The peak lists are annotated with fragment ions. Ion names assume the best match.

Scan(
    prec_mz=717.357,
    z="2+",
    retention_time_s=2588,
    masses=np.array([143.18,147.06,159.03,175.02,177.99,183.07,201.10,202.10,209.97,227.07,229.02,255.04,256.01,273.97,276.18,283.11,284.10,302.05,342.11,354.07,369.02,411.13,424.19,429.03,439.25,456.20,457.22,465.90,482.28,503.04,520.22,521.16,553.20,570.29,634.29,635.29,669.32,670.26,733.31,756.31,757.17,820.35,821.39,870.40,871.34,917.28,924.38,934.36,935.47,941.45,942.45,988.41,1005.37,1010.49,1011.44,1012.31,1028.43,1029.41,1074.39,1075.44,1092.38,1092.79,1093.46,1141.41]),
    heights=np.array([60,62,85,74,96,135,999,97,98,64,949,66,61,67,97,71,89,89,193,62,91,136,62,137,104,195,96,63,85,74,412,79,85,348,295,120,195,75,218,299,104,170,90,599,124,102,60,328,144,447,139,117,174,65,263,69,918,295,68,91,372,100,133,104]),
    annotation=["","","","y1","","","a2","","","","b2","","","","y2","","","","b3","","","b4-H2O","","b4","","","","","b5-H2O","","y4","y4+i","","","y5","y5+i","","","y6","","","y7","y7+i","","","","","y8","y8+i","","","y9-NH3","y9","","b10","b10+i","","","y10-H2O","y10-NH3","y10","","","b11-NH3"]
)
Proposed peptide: DLLSANSVNPM[+15.9949]TR
How sure: 99%
Other candidates: -
Mods: oxidation on M11
Calculated mass: 1432.6980 Da
Matched intensity: 49%
Order not shown by the fragments: D1-L2

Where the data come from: The peptides result from digestion with trypsin. Peptides were fragmented with HCD. The fragment scans are low resolution (about ±0.5 m/z).